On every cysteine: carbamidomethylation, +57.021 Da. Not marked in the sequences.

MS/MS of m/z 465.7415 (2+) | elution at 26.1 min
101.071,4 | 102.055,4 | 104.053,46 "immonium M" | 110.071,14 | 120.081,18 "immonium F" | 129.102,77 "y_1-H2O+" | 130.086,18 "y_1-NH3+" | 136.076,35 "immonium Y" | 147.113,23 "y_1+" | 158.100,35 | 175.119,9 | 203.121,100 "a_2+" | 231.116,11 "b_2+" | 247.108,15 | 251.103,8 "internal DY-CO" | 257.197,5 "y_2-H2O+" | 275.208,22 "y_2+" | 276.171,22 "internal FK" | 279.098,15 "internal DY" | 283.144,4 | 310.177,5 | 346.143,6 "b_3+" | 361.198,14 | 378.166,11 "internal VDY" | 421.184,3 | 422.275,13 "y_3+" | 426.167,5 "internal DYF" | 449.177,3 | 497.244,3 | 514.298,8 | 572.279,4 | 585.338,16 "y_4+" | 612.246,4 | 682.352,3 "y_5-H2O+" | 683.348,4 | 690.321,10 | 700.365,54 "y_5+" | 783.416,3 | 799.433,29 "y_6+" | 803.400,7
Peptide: MVDYFKK
Confidence in the match: secure
Alternative assignments: nothing close
Molecular formula: C44H67N9O11S | Intensity explained: 78% | Cleavages seen: 6 of 6 | Precursor neutral mass: 929.468 Da

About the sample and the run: Sample conditions: organism: Dichocoenia stokesii; material: coral nubbin (tissue with skeleton). Cleaved with trypsin. Tandem mass spectra were obtained on Orbitrap Fusion Lumos.